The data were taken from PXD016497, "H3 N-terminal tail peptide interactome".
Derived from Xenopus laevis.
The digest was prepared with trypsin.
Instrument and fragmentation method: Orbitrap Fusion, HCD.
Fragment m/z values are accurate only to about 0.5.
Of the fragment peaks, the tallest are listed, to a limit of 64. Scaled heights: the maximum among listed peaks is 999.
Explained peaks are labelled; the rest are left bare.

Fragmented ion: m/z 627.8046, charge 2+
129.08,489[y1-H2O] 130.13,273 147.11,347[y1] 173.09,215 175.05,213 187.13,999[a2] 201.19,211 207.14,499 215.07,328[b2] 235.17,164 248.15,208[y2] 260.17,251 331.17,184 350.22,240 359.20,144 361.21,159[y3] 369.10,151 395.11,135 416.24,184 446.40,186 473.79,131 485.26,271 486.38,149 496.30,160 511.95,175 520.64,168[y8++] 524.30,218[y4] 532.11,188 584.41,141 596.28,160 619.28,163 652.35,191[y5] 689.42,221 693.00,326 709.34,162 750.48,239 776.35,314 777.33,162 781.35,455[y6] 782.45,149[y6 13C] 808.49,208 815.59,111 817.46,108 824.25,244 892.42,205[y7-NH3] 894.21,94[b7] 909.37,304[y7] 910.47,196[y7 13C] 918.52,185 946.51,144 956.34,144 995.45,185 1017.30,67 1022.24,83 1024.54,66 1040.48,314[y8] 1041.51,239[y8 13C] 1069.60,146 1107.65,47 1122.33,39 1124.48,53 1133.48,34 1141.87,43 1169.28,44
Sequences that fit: {"DVMQEQYLTK": "confident"}
Formula: C54H87N13O19S
Calculated mass: 1253.5962 Da
Explained intensity: 39%
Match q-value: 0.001
Precursor neutral mass: 1253.595 Da
Order taken from the database: D1-V2